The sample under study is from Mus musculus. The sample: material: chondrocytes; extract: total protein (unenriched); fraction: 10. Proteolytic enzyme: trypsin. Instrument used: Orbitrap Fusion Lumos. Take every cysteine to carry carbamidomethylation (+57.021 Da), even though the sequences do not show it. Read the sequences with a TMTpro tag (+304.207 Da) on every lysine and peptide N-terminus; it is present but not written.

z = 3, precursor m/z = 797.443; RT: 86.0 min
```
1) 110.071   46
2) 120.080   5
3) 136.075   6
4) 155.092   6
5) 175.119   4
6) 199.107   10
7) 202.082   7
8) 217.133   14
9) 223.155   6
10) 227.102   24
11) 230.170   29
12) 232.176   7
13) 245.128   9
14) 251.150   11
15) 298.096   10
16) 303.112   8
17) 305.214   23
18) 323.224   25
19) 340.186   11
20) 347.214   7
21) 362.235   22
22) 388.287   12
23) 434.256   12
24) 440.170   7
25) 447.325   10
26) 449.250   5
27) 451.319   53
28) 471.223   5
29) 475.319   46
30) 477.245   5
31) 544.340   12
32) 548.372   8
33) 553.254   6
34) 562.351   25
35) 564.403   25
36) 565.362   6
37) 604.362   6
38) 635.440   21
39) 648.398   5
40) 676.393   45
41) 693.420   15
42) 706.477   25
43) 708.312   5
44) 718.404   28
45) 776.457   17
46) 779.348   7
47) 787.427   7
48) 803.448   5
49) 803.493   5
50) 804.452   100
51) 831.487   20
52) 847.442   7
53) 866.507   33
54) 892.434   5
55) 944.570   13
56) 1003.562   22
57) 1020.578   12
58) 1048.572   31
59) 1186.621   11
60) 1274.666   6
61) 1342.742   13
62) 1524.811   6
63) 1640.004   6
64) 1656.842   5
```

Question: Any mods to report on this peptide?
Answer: Negative.

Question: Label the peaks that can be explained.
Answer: 110.071 Imm-H; 120.080 Imm-F; 199.107 int PE-CO; 202.082 int SN; 217.133 int PF-CO; 223.155 int LH-CO; 227.102 int PE; 245.128 int PF; 251.150 int LH; 298.096 int HC; 303.112 int CAA; 305.214 cleaved tag; 340.186 int PEL; 362.235 b1; 440.170 int HCAA; 447.325 a2; 451.319 y1; 471.223 int PFPE; 475.319 b2; 477.245 int PELH; 544.340 b3-H2O; 562.351 b3; 564.403 y2; 635.440 y3; 648.398 a4; 676.393 b4; 706.477 y4; 708.312 int PELHCA; 776.457 a5; 787.427 b5-NH3; 804.452 b5; 866.507 y5; 1003.562 y6; 1020.578 a7; 1048.572 b7; 1274.666 b9; 1342.742 y9; 1524.811 b11

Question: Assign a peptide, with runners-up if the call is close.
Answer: GISNQPFPELHCAALK (99%)